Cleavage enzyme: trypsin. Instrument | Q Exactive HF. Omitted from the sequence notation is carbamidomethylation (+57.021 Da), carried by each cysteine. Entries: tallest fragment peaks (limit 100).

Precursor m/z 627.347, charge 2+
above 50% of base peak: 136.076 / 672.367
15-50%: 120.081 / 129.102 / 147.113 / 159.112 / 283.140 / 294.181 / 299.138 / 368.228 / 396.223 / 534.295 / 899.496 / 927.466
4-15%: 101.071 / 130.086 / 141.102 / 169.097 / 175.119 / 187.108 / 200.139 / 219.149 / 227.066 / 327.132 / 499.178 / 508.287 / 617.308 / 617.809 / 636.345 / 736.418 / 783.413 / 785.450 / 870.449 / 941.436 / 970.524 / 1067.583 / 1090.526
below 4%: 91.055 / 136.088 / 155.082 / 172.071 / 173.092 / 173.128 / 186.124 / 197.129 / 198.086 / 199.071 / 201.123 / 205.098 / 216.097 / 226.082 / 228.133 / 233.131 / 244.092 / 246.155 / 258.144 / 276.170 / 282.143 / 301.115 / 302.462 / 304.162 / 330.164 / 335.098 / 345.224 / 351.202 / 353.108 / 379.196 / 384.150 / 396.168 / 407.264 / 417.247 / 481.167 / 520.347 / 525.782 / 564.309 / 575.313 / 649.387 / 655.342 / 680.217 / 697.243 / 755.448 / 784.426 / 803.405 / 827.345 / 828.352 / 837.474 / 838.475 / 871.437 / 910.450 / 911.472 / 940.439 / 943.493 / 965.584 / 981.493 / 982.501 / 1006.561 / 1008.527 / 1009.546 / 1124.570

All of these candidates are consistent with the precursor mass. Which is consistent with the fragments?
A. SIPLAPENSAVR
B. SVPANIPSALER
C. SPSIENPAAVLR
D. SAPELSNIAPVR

B. For the b and y ions, the match counts are 3 for A, 11 for B, 1 for C and 1 for D.

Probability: 99%
Peak labels: 159.11 is a2 | 169.10 is b2-H2O | 175.12 is y1 | 187.11 is b2 | 283.14 is int PAN | 304.16 is y2 | 396.22 is int PANI | 417.25 is y3 | 525.78 is y10-NH3(2+) | 534.30 is y10(2+) | 564.31 is b6-H2O | 575.31 is y5 | 655.34 is y6-NH3 | 672.37 is y6 | 785.45 is y7 | 899.50 is y8 | 970.52 is y9 | 1067.58 is y10
Likely also present: QDGNTSELIFK, charge 2, m/z 626.31; its peaks: 147.11 is y1 | 244.09 is b2 | 294.18 is y2 | 301.12 is b3 | 407.26 is y3 | 520.35 is y4 | 649.39 is y5 | 736.42 is y6 | 837.47 is y7